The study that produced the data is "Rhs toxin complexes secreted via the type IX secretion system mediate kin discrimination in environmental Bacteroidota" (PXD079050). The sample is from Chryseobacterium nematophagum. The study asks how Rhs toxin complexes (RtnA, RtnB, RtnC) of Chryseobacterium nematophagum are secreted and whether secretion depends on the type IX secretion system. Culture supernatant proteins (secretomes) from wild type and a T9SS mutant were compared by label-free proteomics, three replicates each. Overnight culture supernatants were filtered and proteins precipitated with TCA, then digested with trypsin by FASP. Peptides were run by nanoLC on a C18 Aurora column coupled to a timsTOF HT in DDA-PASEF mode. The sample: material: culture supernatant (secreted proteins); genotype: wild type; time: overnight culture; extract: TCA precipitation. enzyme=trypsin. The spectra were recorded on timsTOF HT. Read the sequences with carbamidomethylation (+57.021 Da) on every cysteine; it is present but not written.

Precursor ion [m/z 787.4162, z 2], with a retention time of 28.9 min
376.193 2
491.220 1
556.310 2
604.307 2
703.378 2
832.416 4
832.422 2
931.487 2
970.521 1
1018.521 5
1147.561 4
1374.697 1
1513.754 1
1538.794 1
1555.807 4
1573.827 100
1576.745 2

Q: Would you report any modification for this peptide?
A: No, there is none to report.

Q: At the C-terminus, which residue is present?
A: Residue: arginine (R).

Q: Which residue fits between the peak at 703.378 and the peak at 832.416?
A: They sit 129.038 apart, and that matches glutamate (E) (residue mass 129.043).

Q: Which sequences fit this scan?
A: AKNIESVEVIDGSGR
P(correct): 0.99

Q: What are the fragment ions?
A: y4 = 376.193 | y5 = 491.220 | y6 = 604.307 | y7 = 703.378 | y8 = 832.416 | y9 = 931.487 | y10 = 1018.521 | y11 = 1147.561 | y13 = 1374.697 | b5 = 556.310 | b9 = 970.521 | parent = 1573.827

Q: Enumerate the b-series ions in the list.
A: b5 and b9.

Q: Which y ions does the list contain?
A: y4, y5, y6, y7, y8, y9, y10, y11 and y13.